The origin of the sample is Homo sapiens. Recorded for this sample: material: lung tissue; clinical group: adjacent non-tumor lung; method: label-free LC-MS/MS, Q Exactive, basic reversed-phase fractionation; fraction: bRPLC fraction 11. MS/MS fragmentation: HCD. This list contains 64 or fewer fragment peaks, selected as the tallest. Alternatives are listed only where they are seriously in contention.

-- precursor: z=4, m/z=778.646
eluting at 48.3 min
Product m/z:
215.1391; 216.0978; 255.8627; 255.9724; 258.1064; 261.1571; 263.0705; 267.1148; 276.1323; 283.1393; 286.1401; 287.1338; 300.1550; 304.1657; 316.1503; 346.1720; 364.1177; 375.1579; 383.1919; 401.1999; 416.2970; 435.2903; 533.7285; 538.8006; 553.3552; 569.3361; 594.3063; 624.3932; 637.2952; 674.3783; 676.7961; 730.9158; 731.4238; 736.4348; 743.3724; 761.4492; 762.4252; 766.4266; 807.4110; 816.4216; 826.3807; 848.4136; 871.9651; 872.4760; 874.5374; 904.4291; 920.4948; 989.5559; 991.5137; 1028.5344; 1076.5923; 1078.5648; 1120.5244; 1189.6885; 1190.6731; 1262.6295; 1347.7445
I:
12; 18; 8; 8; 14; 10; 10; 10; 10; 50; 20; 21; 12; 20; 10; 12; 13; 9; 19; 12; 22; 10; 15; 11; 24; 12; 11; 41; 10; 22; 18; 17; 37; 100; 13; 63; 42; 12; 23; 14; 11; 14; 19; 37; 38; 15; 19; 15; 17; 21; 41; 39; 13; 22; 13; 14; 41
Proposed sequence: DALTNAVAHVDDM[Oxidation]PNALSALSDLHAHKLR [very likely]
Modified residues: oxidation on M13; Calculated mass: 3110.5567 Da; Intensity explained: 43%; Species: Homo sapiens; Stretches of unproven order: D1-L3, N5-N15, S18-A19, K27-R29
Fragment annotation: internal PNA = 283.1393; internal TNA = 287.1338; b3+ = 300.1550; internal LSD = 316.1503; b4-H2O+ = 383.1919; b4+ = 401.1999; y3+ = 416.2970; y9++ = 538.8006; y4+ = 553.3552; y5+ = 624.3932; y12++ = 674.3783; b13-NH3++ = 676.7961; y13++ = 730.9158; y6+ = 761.4492; y14++ = 766.4266; b16++ = 826.3807; y7+ = 874.5374; y8+ = 989.5559; y9+ = 1076.5923; y10+ = 1189.6885; y12+ = 1347.7445